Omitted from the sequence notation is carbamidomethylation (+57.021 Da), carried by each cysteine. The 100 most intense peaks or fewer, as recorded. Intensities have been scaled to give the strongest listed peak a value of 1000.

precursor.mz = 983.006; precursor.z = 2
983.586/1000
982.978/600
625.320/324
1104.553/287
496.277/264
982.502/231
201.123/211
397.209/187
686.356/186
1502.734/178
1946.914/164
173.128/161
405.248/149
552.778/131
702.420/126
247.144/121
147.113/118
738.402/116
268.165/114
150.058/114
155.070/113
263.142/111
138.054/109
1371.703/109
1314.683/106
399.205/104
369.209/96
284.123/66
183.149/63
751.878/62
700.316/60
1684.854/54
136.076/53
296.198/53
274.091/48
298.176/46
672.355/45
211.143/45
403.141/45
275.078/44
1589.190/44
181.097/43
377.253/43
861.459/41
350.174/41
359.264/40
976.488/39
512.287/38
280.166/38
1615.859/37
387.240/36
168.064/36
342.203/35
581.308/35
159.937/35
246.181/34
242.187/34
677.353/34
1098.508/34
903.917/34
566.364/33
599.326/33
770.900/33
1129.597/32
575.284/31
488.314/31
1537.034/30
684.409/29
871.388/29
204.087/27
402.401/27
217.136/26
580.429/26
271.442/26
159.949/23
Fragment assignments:
y1	150.058
y2	263.142
y3	350.174
y8	861.459
b2	242.187
b3	405.248
b6	702.420
b8	976.488
b9	1104.553
b9^2+	552.778
b11	1314.683
b12	1371.703
b12^2+	686.356
b13	1502.734
b13^2+	751.878
b3-H2O	387.240
b6-H2O	684.409
b12-H2O^2+	677.353
b15-H2O	1684.854
a3	377.253
int PLG	268.165
int PTV-H2O	280.166
int PTV	298.176
int PLGM	399.205
int NCQ	403.141
int PLGMI	512.287
immonium Y	136.076
Sequence: KIYPTVNCQPLGMISLM
Confidence: 99%
Modifications: only the fixed ones
Bonds covered: 11 of 16
Protein match: Kininogen-1 (KNG1, P01042)
Organism: Homo sapiens

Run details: Sample organism: Homo sapiens. The sample: material: cerebrospinal fluid. Cleaved with trypsin. Acquisition instrument: Q Exactive. The software merged each recognised isotope cluster into one peak at charge 1.